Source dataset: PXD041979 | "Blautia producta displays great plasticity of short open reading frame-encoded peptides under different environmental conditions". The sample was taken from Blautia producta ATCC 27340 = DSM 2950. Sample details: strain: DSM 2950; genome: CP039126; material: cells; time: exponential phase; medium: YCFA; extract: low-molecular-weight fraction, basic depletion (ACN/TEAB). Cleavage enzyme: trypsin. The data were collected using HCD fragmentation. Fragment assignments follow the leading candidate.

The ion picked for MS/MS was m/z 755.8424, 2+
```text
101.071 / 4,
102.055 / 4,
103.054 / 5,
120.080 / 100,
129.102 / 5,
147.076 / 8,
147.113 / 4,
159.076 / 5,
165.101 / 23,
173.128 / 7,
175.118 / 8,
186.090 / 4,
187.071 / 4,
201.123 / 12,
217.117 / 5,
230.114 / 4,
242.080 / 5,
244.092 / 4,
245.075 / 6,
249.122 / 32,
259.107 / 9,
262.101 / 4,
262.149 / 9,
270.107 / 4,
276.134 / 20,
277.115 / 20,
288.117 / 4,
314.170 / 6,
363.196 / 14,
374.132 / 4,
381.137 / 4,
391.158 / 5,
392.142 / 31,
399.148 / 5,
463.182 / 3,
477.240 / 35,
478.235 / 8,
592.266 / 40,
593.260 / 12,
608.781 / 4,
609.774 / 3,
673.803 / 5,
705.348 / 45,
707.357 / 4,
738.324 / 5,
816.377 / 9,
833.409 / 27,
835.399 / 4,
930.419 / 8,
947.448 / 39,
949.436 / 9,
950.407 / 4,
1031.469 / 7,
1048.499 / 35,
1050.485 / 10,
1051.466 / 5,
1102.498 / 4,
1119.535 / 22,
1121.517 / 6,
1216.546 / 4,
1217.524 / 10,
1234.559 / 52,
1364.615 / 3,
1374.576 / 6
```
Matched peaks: {"y(1) +R": 175.118, "y(2) +S": 262.149, "y(3) +T": 363.196, "y(4) +N": 477.240, "y(5) +D": 592.266, "y(6) +L": 705.348, "y(7) +Q": 833.409, "y(8) +N": 947.448, "y(9) +T": 1048.499, "y(10) +A": 1119.535, "y(11) +N(deam)": 1234.559, "b(2) +FQ(deam)": 277.115, "b(3) +N(deam)": 392.142, "b(4) +A": 463.182, "y(7)-NH3": 816.377, "y(8)-NH3": 930.419, "y(9)-NH3": 1031.469, "y(10)-NH3": 1102.498, "y(11)-H2O": 1216.546, "y(11)-NH3": 1217.524, "y(11)-H2O++": 608.781, "b(2)-H2O": 259.107, "b(3)-H2O": 374.132, "a(2)": 249.122, "int. N(deam)A-CO": 159.076, "int. N(deam)A": 187.071, "int. Q(deam)N(deam)": 245.075, "int. N(deam)AT-H2O": 270.107, "int. N(deam)AT": 288.117, "Q immonium": 101.071, "F immonium": 120.080}
Match: FQ(deam)N(deam)ATNQLDNTSR [high]
PTMs: deamidation on Q2 and deamidation on N3
Share of listed intensity explained: 73%
Backbone bonds with an ion: 11 of 12
Protein: Large ribosomal subunit protein uL29 (rpmC, A0ABX6JFJ2)
Location: 34-46
Observed mass: 1509.670 Da